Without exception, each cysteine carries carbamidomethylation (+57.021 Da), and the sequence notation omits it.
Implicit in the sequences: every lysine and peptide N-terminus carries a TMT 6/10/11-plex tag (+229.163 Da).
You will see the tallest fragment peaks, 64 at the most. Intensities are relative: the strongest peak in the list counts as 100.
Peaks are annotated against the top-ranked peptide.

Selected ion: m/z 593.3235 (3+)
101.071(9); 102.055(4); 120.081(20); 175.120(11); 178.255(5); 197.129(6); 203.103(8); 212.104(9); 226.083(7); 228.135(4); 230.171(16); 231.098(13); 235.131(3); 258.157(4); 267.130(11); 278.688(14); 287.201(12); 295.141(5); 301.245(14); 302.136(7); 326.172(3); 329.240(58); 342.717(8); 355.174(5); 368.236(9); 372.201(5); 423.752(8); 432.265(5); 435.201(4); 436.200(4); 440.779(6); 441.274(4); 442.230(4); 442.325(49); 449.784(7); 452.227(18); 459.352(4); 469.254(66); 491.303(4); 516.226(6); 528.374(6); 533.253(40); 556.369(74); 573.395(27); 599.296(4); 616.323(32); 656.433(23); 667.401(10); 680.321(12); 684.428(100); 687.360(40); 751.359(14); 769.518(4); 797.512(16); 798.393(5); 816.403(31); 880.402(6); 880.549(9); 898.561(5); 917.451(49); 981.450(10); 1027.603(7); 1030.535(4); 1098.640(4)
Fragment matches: 175.120 [y1], 436.200 [y3], 533.253 [y4], 267.130 [y4^2], 680.321 [y5], 751.359 [y6], 880.402 [y7], 981.450 [y8], 329.240 [b1], 442.325 [b2], 556.369 [b3], 684.428 [b4], 797.512 [b5], 898.561 [b6], 1027.603 [b7], 1098.640 [b8], 258.157 [y2-CH4SO], 372.201 [y3-CH4SO], 469.254 [y4-CH4SO], 516.226 [y4-NH3], 235.131 [y4-CH4SO^2], 616.323 [y5-CH4SO], 687.360 [y6-CH4SO], 816.403 [y7-CH4SO], 917.451 [y8-CH4SO], 1030.535 [y9-CH4SO], 667.401 [b4-NH3], 880.549 [b6-H2O], 301.245 [a1], 528.374 [a3], 656.433 [a4], 769.518 [a5], 203.103 [int(TE-CO)], 212.104 [int(PN)], 228.135 [int(LN)], 231.098 [int(TE)], 302.136 [int(TEA)], 101.071 [immonium Q], 102.055 [immonium E], 120.081 [immonium F], 230.171 [tag ion]
First choice: VLNQLTEAFPNM(ox)R
Probability correct: 99%
Molecular formula: C75[13C]4H129N20[15N]O23S
Share of listed intensity explained: 82%
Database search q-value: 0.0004
Protein: Elongation factor G (Dhaf_2972, B8FYS2)
Protein positions: 146-158
Protein's organism: Desulfitobacterium hafniense

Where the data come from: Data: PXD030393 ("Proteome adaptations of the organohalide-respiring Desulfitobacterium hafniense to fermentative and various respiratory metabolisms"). Source species: Desulfitobacterium hafniense DCB-2. Proteolysis was carried out with trypsin. Instrument: Orbitrap Fusion Lumos (fragmentation by HCD).